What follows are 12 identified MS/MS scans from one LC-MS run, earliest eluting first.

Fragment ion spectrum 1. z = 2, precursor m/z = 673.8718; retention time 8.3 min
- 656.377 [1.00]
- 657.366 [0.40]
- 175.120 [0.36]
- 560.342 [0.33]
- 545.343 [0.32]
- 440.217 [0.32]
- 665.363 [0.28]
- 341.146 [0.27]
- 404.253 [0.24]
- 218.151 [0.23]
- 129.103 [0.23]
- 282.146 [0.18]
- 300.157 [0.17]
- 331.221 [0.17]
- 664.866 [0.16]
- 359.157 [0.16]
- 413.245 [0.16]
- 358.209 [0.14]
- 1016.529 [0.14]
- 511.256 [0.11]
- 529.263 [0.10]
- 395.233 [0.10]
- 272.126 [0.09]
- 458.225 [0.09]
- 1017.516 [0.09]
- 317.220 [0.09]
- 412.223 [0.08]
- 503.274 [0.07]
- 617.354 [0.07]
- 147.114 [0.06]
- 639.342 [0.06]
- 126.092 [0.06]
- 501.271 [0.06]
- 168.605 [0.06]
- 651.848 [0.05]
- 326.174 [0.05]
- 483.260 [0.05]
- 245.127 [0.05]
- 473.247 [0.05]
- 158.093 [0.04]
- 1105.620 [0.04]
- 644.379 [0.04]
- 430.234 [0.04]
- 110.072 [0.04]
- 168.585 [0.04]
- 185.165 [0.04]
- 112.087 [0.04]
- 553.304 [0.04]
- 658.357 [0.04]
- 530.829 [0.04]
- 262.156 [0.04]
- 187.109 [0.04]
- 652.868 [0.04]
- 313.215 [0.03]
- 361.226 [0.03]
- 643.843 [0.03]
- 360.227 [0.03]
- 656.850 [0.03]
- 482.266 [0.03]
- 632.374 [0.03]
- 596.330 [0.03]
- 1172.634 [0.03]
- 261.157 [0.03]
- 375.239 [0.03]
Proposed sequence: LVELAHTHDRR
Est. probability: 90%
Species: Nitratidesulfovibrio vulgaris
Stretches of unproven order: L1-E3, L4-D9
Interpreted peaks: 110.07 = imm H | 112.09 = imm R-17 | 158.09 = y1-17 | 175.12 = y1 | 185.17 = a2 | 313.22 = y2-18 | 331.22 = y2 | 503.27 = y8(2+) | 664.87 = p-18(2+) | 665.36 = p-17(2+) | 1016.53 = b9 | 1172.63 = b10

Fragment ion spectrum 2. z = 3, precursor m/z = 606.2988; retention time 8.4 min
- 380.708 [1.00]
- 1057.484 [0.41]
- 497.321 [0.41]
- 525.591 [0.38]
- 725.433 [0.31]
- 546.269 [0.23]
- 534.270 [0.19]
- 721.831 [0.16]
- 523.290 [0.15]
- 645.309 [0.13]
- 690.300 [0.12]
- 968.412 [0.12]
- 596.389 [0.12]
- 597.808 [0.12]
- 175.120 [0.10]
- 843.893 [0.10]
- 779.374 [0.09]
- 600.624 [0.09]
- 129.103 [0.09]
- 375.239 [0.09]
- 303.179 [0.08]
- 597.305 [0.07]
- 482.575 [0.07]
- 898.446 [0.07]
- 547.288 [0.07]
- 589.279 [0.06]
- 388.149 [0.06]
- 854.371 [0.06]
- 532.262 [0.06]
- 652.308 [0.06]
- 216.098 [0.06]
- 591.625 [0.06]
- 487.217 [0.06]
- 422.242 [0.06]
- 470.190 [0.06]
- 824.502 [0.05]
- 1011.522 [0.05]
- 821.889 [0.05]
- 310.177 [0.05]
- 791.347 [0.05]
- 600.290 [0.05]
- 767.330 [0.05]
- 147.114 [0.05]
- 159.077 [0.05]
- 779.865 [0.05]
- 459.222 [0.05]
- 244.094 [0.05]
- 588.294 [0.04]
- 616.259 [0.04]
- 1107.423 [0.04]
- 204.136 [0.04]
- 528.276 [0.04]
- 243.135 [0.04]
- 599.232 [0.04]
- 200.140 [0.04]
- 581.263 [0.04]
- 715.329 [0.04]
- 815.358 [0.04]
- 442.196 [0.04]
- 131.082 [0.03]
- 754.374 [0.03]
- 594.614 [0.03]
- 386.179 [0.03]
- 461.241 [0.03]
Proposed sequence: IEERPESTDGRGDVTR
Est. probability: 90%
Species: Nitratidesulfovibrio vulgaris
Stretches of unproven order: I1-E2, P5-E6, S7-D9, G10-R11, G12-D13, V14-T15
Interpreted peaks: 175.12 = y1 | 243.14 = b2 | 375.24 = y3 | 380.71 = y7(2+) | 386.18 = internal-DGRG | 482.58 = y13(3+) | 525.59 = y14(3+) | 528.28 = b4 | 532.26 = y10(2+) | 547.29 = y5 | 600.29 = p-18(3+) | 600.62 = p-17(3+) | 645.31 = y12(2+) | 721.83 = b13(2+) | 754.37 = b6 | 779.37 = y14-17(2+) | 821.89 = b15(2+) | 843.89 = y15-17(2+) | 1057.48 = b9
Looks chimeric with: TGDNVEVPPKR (2+), giving 159.08 = b2 | 388.15 = b4 | 487.22 = b5 | 497.32 = y4 | 596.39 = y5 | 616.26 = b6 | 715.33 = b7 | 725.43 = y6 | 824.50 = y7

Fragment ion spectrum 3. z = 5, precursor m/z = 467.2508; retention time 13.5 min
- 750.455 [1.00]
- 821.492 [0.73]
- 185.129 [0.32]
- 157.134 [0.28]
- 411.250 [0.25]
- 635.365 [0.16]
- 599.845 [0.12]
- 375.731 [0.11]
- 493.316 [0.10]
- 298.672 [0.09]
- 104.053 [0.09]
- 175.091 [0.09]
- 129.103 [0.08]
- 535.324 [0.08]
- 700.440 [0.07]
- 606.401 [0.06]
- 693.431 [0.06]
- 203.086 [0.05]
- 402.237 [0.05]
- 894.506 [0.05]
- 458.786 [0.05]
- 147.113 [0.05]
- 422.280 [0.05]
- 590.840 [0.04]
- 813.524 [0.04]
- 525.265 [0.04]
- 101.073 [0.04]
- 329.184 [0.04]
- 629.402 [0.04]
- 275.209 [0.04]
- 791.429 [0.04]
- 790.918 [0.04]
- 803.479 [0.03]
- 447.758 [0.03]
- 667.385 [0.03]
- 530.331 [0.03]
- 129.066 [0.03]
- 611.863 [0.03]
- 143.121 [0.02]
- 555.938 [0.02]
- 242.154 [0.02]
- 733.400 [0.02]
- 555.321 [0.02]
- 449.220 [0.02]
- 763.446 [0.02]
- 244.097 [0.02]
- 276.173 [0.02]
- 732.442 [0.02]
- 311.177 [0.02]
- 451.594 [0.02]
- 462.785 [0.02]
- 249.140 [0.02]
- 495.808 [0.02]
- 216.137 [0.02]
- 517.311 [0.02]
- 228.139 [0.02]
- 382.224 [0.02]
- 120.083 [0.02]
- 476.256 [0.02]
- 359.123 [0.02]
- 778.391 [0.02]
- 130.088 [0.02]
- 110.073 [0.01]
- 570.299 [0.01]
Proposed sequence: HKGMAVGADDQISKPEVTHLAK
Est. probability: 90%
Species: Nitratidesulfovibrio vulgaris
Stretches of unproven order: H1-A5, G7-A8, D10-Q11, S13-K14, P15-A21
Interpreted peaks: 104.05 = imm M | 110.07 = imm H | 129.10 = y1-18 | 130.09 = y1-17 | 147.11 = y1 | 276.17 = y5-18(2+) | 447.76 = y8(2+) | 525.27 = b5 | 555.32 = y10(2+) | 570.30 = y16(3+) | 611.86 = y11(2+) | 667.39 = y12-17(2+) | 733.40 = y13(2+) | 790.92 = y14(2+) | 894.51 = y8
Looks chimeric with: MAEGAQLAVKPSAK (3+), giving 203.09 = b2 | 402.24 = y4 | 530.33 = y5 | 629.40 = y6 | 700.44 = y7 | 813.52 = y8

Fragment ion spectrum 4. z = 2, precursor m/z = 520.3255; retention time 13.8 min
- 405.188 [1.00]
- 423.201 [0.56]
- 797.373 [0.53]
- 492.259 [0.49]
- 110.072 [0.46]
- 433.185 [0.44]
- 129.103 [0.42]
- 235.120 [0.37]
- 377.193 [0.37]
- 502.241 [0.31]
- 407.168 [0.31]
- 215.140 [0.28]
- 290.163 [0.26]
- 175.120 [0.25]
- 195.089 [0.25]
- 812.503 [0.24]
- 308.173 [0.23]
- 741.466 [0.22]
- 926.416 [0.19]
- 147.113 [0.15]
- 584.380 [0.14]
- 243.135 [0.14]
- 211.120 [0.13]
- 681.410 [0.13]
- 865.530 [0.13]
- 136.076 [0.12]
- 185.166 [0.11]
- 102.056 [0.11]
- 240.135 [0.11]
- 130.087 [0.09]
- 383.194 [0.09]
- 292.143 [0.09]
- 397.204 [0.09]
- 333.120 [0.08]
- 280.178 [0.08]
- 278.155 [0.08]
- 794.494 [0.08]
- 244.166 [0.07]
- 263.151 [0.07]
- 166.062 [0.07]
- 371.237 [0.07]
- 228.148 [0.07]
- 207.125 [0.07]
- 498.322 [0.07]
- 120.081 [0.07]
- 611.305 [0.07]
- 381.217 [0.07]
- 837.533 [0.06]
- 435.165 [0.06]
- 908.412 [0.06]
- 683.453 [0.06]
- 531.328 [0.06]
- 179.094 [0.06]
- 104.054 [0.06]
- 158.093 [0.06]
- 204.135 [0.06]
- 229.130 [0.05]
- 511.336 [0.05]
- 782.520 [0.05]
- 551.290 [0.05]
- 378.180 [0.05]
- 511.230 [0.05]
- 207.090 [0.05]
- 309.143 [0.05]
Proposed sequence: ARAPLTAIAR
Est. probability: 90%
Species: Nitratidesulfovibrio vulgaris
Stretches of unproven order: A1-R2, P4-L5, T6-A7
Interpreted peaks: 158.09 = y1-17 | 175.12 = y1 | 211.12 = b2-17 | 228.15 = b2 | 229.13 = y2-17 | 371.24 = y7(2+) | 531.33 = y5 | 681.41 = b7 | 741.47 = y7 | 794.49 = b8 | 812.50 = y8 | 837.53 = a9 | 865.53 = b9

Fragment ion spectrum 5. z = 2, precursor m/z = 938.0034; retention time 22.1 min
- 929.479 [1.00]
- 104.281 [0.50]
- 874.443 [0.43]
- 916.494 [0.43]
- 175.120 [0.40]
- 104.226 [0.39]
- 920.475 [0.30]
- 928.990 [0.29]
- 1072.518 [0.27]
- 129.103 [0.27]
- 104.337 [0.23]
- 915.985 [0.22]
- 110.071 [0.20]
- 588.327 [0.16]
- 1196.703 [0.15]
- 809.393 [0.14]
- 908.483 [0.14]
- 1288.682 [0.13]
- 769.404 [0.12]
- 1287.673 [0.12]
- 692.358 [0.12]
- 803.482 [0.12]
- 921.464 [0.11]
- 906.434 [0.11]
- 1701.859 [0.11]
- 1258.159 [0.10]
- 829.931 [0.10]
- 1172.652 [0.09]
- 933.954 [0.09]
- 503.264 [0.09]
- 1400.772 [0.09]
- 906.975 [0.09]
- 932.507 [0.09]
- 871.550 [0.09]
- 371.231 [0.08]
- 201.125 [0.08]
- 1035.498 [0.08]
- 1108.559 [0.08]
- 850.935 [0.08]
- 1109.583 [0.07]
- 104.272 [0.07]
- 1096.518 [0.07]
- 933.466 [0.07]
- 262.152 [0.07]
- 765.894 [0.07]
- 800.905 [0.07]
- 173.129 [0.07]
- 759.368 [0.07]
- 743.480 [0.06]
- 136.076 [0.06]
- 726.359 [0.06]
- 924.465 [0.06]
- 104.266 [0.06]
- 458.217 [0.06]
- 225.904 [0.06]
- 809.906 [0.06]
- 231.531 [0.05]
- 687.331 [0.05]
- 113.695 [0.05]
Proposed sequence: TVIGLYRPNSGEIHYR
Est. probability: 90%
Species: Nitratidesulfovibrio vulgaris
Stretches of unproven order: T1-V2, I3-G4, L5-R7, P8-E12
Interpreted peaks: 110.07 = imm H | 136.08 = imm Y | 173.13 = a2 | 175.12 = y1 | 201.13 = b2 | 371.23 = b4 | 458.22 = y3-17 | 588.33 = y4 | 687.33 = y11-18(2+) | 692.36 = b13-17(2+) | 769.40 = b14(2+) | 803.48 = b7 | 850.94 = b15(2+) | 928.99 = p-18(2+) | 929.48 = p-17(2+) | 1072.52 = y9 | 1287.67 = b12 | 1288.68 = b12 iso1 | 1400.77 = b13

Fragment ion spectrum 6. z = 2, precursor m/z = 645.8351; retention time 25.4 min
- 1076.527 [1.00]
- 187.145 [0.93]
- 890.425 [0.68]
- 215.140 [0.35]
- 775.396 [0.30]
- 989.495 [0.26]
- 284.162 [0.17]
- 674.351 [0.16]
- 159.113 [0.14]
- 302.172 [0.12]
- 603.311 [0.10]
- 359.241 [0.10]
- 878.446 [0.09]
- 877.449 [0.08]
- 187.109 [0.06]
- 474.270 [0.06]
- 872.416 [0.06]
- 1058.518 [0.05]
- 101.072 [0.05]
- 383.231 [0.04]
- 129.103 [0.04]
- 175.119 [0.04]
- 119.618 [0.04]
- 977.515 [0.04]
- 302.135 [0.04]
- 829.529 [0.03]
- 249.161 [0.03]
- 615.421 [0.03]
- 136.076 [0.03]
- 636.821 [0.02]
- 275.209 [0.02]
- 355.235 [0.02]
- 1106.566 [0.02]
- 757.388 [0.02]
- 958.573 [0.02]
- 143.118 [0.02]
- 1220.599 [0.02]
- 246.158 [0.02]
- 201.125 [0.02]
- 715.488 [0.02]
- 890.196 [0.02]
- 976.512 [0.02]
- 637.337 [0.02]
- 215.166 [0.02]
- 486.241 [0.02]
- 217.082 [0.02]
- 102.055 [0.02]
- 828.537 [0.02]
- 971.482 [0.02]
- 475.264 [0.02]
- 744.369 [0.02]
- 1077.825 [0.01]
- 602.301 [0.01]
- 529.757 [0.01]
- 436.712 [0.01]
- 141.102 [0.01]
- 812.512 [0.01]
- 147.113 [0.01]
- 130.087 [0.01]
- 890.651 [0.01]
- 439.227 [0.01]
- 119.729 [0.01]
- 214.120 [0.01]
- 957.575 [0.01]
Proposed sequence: TLSVDTAEDLAR
Est. probability: 99%
Species: Nitratidesulfovibrio vulgaris
Stretches of unproven order: T1-L2
Interpreted peaks: 102.06 = imm E | 159.11 = internal-SV-28 | 175.12 = y1 | 187.11 = internal-SV | 187.15 = a2 | 201.13 = internal-LS | 215.14 = b2 | 217.08 = internal-DT | 246.16 = y2 | 284.16 = b3-18 | 302.14 = internal-SVD | 302.17 = b3 | 359.24 = y3 | 383.23 = b4-18 | 436.71 = y8-18(2+) | 474.27 = y4 | 486.24 = y9-18(2+) | 529.76 = y10-18(2+) | 603.31 = y5 | 636.82 = p-18(2+) | 674.35 = y6 | 757.39 = y7-18 | 775.40 = y7 | 872.42 = y8-18 | 890.43 = y8 | 971.48 = y9-18 | 989.50 = y9 | 1058.52 = y10-18 | 1076.53 = y10
Looks chimeric with: LYIRDTDVENVNILKK (3+), giving 147.11 = y1 | 275.21 = y2 | 615.42 = y5 | 828.54 = y7 | 877.45 = b7 | 957.58 = y8 | 976.51 = b8

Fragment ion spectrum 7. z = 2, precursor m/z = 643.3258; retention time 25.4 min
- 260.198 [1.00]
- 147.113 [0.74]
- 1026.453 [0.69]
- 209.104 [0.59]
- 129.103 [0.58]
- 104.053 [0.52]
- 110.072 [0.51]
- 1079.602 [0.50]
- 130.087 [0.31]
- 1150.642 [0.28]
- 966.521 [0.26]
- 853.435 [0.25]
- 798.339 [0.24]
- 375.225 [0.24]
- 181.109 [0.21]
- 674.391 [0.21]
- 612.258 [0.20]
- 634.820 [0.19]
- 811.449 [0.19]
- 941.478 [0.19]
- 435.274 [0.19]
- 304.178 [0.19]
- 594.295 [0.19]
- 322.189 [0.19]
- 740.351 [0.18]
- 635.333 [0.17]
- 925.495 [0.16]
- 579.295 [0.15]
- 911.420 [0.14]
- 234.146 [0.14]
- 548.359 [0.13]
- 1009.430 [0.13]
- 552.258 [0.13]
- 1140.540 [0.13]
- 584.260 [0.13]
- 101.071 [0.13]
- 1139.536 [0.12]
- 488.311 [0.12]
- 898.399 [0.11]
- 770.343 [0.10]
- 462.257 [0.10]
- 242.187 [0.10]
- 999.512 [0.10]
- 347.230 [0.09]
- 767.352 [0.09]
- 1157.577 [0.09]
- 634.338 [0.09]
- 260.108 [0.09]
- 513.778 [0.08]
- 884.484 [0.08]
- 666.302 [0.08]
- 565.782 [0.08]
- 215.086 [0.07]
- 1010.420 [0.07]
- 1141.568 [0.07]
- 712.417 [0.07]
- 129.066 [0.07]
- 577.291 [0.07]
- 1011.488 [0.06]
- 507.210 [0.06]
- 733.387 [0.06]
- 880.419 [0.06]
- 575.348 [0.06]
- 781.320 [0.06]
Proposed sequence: GAMTNHWIDLK
Est. probability: 90%
Next best: GAMTNHWIDIK [5%]
Stretches of unproven order: G1-A2
Interpreted peaks for the first candidate: 101.07 = a2 | 104.05 = imm M | 110.07 = imm H | 129.07 = b2 | 129.10 = y1-18 | 130.09 = y1-17 | 147.11 = y1 | 242.19 = y2-18 | 260.11 = b3 | 260.20 = y2 | 375.23 = y3 | 488.31 = y4 | 513.78 = y8(2+) | 552.26 = internal-HWID | 579.30 = y9(2+) | 584.26 = a6 | 612.26 = b6 | 674.39 = y5 | 770.34 = a7 | 781.32 = b7-17 | 798.34 = b7 | 811.45 = y6 | 911.42 = b8 | 925.50 = y7 | 1009.43 = b9-17 | 1026.45 = b9 | 1139.54 = b10 | 1140.54 = b10 iso1 | 1157.58 = y9

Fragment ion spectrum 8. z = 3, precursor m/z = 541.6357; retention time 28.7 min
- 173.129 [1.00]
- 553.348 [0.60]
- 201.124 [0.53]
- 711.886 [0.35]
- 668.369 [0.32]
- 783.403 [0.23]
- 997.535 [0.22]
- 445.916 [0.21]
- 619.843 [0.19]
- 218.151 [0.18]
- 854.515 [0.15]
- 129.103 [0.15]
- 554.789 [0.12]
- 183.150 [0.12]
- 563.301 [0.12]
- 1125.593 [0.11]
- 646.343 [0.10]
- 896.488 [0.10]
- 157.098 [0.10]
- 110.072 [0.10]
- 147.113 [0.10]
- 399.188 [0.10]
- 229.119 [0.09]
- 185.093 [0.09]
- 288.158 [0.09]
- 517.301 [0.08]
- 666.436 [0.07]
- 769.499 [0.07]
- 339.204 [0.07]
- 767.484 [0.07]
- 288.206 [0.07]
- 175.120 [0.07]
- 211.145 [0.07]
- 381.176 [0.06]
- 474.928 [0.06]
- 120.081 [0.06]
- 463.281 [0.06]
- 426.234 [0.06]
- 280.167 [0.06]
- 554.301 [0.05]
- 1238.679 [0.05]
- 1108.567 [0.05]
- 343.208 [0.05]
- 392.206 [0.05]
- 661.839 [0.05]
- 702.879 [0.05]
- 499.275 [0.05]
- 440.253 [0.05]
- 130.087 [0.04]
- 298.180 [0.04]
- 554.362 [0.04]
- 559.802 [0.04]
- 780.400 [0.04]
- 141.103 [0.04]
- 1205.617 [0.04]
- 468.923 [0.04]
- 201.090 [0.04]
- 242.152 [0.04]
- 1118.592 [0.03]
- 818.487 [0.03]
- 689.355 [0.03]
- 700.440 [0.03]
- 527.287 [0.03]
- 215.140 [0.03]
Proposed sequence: SLSPLQTIHEGLEAK
Est. probability: 99%
Species: Nitratidesulfovibrio vulgaris
Stretches of unproven order: S1-L2, G11-E13
Interpreted peaks: 110.07 = imm H | 129.10 = y1-18 | 130.09 = y1-17 | 147.11 = y1 | 157.10 = internal-SP-28 | 173.13 = a2 | 183.15 = internal-PL-28 | 185.09 = internal-SP | 201.12 = b2 | 211.15 = internal-PL | 215.14 = internal-TI | 218.15 = y2 | 242.15 = internal-LQ | 280.17 = internal-LSP-18 | 288.16 = b3 | 298.18 = internal-LSP | 339.20 = internal-PLQ | 392.21 = y7(2+) | 426.23 = internal-SPLQ | 440.25 = internal-PLQT | 445.92 = y12(3+) | 474.93 = y13(3+) | 499.28 = y9(2+) | 517.30 = y5 | 554.30 = y10-18(2+) | 554.79 = y10-17(2+) | 563.30 = y10(2+) | 619.84 = y11(2+) | 646.34 = y6 | 668.37 = y12(2+) | 702.88 = y13-18(2+) | 711.89 = y13(2+) | 783.40 = y7 | 896.49 = y8 | 997.54 = y9 | 1108.57 = y10-17 | 1125.59 = y10 | 1238.68 = y11

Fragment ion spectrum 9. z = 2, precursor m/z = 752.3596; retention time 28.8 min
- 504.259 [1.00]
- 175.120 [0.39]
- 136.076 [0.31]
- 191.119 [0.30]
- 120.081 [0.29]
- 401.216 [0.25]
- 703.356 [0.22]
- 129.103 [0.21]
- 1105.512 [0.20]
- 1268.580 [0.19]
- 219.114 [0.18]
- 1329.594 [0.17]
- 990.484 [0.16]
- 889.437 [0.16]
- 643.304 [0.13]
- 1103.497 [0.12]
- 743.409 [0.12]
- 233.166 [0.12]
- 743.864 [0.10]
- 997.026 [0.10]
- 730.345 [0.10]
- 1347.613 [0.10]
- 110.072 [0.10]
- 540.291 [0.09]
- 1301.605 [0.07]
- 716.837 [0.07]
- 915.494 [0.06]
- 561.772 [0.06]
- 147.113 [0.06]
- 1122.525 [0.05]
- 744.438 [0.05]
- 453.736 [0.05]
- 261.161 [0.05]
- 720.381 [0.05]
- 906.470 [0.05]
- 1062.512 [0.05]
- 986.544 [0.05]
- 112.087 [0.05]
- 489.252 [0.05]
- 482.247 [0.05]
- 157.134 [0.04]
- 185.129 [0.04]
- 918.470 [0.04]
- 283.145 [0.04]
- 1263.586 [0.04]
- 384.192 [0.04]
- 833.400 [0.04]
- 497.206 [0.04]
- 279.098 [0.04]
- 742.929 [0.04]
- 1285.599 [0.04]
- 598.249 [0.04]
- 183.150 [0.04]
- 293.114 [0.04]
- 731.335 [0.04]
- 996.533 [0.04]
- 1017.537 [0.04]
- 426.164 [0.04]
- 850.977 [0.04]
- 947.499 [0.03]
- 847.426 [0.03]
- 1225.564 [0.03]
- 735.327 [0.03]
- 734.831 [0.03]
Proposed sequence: AFYDTWYRPER
Est. probability: 99%
Species: Nitratidesulfovibrio vulgaris
Stretches of unproven order: Y7-R8, P9-E10
Interpreted peaks: 112.09 = imm R-17 | 120.08 = imm F | 136.08 = imm Y | 175.12 = y1 | 191.12 = a2 | 219.11 = b2 | 279.10 = internal-YD | 384.19 = y3-17 | 401.22 = y3 | 453.74 = y6(2+) | 497.21 = b4 | 504.26 = y7(2+) | 540.29 = y4-17 | 561.77 = y8(2+) | 598.25 = b5 | 643.30 = y9(2+) | 703.36 = y5-17 | 716.84 = y10(2+) | 720.38 = y5 | 889.44 = y6-17 | 990.48 = y7-17 | 1103.50 = b8 | 1105.51 = y8-17 | 1268.58 = y9-17 | 1285.60 = y9 | 1301.61 = a10 | 1329.59 = b10

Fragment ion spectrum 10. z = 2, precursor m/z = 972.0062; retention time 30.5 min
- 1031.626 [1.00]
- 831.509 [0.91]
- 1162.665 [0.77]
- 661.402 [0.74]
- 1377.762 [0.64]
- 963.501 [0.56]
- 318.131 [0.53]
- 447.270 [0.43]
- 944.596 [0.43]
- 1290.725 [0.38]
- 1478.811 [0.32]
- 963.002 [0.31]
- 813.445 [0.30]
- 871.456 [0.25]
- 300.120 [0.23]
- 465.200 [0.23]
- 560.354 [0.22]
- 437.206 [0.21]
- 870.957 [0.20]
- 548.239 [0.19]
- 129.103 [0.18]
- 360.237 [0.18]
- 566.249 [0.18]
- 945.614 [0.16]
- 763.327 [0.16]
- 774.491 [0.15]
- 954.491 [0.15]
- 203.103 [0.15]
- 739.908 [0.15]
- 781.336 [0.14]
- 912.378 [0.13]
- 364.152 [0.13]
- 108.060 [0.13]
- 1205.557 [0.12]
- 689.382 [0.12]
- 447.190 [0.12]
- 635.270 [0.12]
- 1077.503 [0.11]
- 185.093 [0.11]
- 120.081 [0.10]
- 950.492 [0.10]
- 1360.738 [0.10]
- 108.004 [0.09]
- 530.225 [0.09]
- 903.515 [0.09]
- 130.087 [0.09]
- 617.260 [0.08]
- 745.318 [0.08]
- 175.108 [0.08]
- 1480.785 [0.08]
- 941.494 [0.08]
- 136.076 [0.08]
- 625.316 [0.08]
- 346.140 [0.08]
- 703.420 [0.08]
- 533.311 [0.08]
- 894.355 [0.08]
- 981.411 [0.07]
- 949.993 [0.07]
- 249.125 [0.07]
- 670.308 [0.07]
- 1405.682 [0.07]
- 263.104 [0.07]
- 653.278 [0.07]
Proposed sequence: TTDFTSQMSLGITLSGRK
Est. probability: 99%
Species: Nitratidesulfovibrio vulgaris
Stretches of unproven order: G16-K18
Interpreted peaks: 120.08 = imm F | 129.10 = y1-18 | 130.09 = y1-17 | 175.11 = a2 | 185.09 = b2-18 | 203.10 = b2 | 249.13 = internal-FT | 263.10 = internal-DF | 300.12 = b3-18 | 318.13 = b3 | 346.14 = internal-TDF-18 | 360.24 = y3 | 364.15 = internal-TDF | 437.21 = a4 | 447.19 = b4-18 | 447.27 = y4 | 465.20 = b4 | 548.24 = b5-18 | 560.35 = y5 | 566.25 = b5 | 635.27 = b6-18 | 653.28 = b6 | 661.40 = y6 | 689.38 = y13(2+) | 739.91 = y14(2+) | 763.33 = b7-18 | 774.49 = y7 | 781.34 = b7 | 813.45 = y15(2+) | 831.51 = y8 | 870.96 = y16(2+) | 871.46 = y16(2+) iso1 | 912.38 = b8 | 944.60 = y9 | 963.00 = p-18(2+) | 963.50 = p-18(2+) iso1 | 981.41 = b9-18 | 1031.63 = y10 | 1162.67 = y11 | 1290.73 = y12 | 1360.74 = y13-17 | 1377.76 = y13 | 1478.81 = y14

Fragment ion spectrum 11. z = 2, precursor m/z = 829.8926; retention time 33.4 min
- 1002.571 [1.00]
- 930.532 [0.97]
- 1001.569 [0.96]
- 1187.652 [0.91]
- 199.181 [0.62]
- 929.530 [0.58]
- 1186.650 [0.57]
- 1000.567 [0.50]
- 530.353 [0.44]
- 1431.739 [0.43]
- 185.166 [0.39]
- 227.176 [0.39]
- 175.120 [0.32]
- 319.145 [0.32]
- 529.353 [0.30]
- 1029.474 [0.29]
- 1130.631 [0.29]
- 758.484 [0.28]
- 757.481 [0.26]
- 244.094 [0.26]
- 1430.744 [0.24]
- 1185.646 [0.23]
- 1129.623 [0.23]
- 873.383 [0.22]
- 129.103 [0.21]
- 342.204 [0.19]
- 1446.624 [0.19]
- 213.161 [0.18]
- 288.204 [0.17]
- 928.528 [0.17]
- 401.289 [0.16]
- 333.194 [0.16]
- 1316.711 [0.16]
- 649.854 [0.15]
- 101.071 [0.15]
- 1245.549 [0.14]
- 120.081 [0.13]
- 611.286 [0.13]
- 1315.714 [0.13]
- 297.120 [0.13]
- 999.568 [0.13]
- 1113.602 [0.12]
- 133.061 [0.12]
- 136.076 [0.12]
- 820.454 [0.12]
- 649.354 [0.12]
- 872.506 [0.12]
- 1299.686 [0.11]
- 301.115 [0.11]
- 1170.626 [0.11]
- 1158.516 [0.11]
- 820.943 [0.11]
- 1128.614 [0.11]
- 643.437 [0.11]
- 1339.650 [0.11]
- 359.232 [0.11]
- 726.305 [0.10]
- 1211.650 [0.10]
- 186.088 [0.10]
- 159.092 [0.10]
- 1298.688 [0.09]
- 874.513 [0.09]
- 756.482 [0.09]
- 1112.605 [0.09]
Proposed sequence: VLSNSEGVFDYDWK
Est. probability: 90%
Species: Nitratidesulfovibrio vulgaris
Stretches of unproven order: V1-L2, S3-N4, G7-V8, F9-D10, Y11-D12, W13-K14
Interpreted peaks: 120.08 = imm F | 129.10 = y1-18 | 136.08 = imm Y | 159.09 = imm W | 185.17 = a2 | 213.16 = b2 | 333.19 = y2 | 611.29 = y4 | 873.38 = y6 | 1029.47 = y8 | 1158.52 = y9 | 1245.55 = y10 | 1446.62 = y12

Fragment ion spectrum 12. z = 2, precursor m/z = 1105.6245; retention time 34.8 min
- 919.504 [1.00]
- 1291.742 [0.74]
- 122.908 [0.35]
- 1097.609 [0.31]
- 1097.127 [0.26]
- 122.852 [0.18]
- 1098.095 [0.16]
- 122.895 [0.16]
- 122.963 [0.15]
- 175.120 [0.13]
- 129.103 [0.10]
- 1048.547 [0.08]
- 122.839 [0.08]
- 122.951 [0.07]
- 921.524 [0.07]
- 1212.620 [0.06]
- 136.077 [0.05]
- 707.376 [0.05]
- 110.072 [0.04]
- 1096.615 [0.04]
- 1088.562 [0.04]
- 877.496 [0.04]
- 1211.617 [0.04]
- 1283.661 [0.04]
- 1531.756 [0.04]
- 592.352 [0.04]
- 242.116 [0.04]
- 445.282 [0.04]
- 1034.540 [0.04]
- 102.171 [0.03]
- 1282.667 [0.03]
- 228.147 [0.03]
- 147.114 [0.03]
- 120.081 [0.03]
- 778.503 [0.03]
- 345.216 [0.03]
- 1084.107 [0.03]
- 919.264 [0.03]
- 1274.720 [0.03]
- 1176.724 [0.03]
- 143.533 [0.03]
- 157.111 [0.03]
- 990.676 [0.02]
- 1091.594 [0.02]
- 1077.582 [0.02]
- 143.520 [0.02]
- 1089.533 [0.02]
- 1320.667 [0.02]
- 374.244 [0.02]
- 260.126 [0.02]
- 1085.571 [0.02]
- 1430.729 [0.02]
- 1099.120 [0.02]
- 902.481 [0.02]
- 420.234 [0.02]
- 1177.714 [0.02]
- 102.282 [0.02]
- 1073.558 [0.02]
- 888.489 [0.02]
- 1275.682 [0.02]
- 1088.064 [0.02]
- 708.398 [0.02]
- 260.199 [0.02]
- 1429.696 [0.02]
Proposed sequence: RAPGLAVILVGEDPASQVYVR
Est. probability: 90%
Species: Nitratidesulfovibrio vulgaris
Stretches of unproven order: R1-A2, P3-I8, L9-E12, P14-V20
Interpreted peaks: 136.08 = imm Y | 157.11 = y1-18 | 175.12 = y1 | 228.15 = b2 | 778.50 = b8 | 902.48 = y8-17 | 919.50 = y8 | 1034.54 = y9 | 1096.62 = p-18(2+) | 1097.13 = p-17(2+) | 1176.72 = b12 | 1274.72 = b13-17 | 1291.74 = b13

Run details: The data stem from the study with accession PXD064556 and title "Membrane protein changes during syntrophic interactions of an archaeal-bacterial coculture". Species in the dataset: Nitratidesulfovibrio vulgaris str. Hildenborough and Methanococcus maripaludis S2. The study examines how membrane proteins change when the methanogenic archaeon Methanococcus maripaludis grows in syntrophic coculture with the bacterium Desulfovibrio vulgaris. Monocultures of each partner and cocultures were grown anaerobically in CCMA medium to stationary phase, in 5 biological replicates each, and analysed by label-free proteomics. Conditions of this sample: material: whole cells; medium: CCMA medium, anaerobic, 37 °C; time: stationary phase. The digesting enzyme was trypsin. Instrument: Orbitrap Exploris 480, HCD.